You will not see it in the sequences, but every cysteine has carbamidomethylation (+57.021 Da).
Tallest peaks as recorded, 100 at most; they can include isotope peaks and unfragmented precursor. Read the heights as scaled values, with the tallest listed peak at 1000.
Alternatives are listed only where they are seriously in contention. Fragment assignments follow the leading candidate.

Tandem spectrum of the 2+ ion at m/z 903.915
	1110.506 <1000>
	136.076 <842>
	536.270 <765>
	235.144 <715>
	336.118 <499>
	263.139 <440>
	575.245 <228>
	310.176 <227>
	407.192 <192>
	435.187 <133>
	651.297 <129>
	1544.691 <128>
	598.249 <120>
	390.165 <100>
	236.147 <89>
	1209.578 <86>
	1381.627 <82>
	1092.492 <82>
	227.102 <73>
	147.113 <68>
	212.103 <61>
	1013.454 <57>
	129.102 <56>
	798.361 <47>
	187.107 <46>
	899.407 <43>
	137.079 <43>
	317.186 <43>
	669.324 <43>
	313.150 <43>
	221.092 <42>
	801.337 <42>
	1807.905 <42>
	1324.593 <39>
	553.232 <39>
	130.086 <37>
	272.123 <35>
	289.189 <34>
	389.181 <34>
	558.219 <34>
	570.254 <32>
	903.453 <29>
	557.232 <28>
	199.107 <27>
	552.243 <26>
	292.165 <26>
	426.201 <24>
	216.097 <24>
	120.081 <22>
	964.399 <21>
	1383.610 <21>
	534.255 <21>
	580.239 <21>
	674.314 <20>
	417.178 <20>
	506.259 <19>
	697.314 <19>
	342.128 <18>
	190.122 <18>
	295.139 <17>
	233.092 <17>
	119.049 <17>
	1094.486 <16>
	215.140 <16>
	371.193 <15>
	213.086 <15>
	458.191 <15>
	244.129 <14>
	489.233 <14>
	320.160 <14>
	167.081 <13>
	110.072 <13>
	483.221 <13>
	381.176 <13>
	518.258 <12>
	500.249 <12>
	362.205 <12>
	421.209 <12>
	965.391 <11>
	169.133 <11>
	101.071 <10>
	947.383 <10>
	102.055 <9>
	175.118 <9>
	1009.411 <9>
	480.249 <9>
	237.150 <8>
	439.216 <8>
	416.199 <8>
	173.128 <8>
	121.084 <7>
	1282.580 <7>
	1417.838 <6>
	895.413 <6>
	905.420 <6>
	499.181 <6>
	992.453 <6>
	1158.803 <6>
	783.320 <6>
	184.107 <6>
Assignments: 147.113: y1; 310.176: y2; 439.216: y3; 536.270: y4; 651.297: y5; 798.361: y6; 899.407: y7; 1013.454: y8; 1110.506: y9; 1209.578: y10; 1324.593: y11; 1381.627: y12; 1544.691: y13; 263.139: b2; 426.201: b3; 483.221: b4; 598.249: b5; 697.314: b6; 129.102: y1-H2O; 130.086: y1-NH3; 292.165: y2-H2O; 421.209: y3-H2O; 518.258: y4-H2O; 1092.492: y9-H2O; 580.239: b5-H2O; 235.144: a2; 570.254: a5; 669.324: a6; 184.107: internal-PN-CO; 199.107: internal-PE-CO; 212.103: internal-PN; 213.086: internal-DP; 216.097: internal-NT; 221.092: internal-YG; 227.102: internal-PE; 272.123: internal-GDV; 295.139: internal-PNT-H2O; 313.150: internal-PNT; 320.160: internal-VYG; 336.118: internal-YGD; 342.128: internal-DPE; 390.165: internal-PEY; 435.187: internal-VYGD; 575.245: internal-PNTFD; 102.055: imm E; 120.081: imm F; 136.076: imm Y; 137.079: imm Y isotope; 236.147: a2 isotope; 237.150: a2 2nd isotope
Possible sequences:
  YVYGDVPNTFDPEYK | 0.99
PTMs: none | Formula: C85H115N17O27 | Theoretical neutral mass: 1805.8148 Da | Bond coverage: 13 of 14 | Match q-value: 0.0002 | Taxon: Danio rerio

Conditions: Sample organism: Danio rerio. Conditions of this sample: material: larval heads. Cleavage enzyme: trypsin. The instrument used was Q Exactive. Fragment peaks have been charge-reduced to 1+ wherever their charge could be determined.